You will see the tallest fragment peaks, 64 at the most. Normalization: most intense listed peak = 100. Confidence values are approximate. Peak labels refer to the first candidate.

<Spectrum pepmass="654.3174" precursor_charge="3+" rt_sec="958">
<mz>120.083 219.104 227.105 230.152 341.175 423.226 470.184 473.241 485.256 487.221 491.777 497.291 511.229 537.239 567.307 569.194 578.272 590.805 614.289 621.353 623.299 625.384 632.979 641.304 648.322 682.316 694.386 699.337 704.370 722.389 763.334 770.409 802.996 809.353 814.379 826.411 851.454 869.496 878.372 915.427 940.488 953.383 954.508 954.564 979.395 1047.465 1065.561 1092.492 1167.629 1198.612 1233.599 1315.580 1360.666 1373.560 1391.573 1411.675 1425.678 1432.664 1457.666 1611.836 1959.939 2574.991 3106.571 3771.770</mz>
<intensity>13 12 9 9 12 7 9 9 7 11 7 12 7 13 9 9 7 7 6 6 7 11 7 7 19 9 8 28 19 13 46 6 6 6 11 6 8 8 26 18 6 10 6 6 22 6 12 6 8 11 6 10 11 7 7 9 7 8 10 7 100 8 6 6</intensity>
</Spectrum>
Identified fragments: 537.24 (y4); 763.33 (y6 +PE); 878.37 (y7 +D); 979.40 (y8 +T); 1092.49 (y9 +L); 722.39 (b6); 491.78 (b8++ +FL); 1198.61 (b10 +TD); 648.32 (b11++ +P); 230.15 (y2-CH4SO); 473.24 (y4-CH4SO); 699.34 (y6-CH4SO); 1457.67 (y12-H2O); 567.31 (b5-H2O); 704.37 (b6-H2O); 851.45 (b7-H2O); 1065.56 (b9-H2O); 590.81 (b10-H2O++); 694.39 (a6); 632.98 (p-CH4SO+++); 470.18 (int PENE); 497.29 (int VHFL); 120.08 (immonium F)
Putative peptide: EDLKVHFLTDPENEM(ox)K
Chance of being right: 90%
Calculated mass: 1959.9248 Da | Bond coverage: 7 of 15 | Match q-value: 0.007 | Observed mass: 1959.930 Da

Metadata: Organism of origin: Homo sapiens. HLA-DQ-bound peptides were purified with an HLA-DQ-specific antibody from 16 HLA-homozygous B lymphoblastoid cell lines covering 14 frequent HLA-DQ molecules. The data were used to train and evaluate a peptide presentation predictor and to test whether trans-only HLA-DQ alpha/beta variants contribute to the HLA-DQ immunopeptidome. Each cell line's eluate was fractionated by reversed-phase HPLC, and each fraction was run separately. Conditions of this sample: run type: fraction series; strain: IHW09093; material: HLA-homozygous B lymphoblastoid cells; medium: RPMI with 15% fetal bovine serum and sodium pyruvate; extract: HLA-DQ-bound peptides (SPVL3 antibody affinity eluate); fraction: RP-HPLC fraction 21. Undigested sample; no protease applied. The instrument in this experiment was TripleTOF 5600.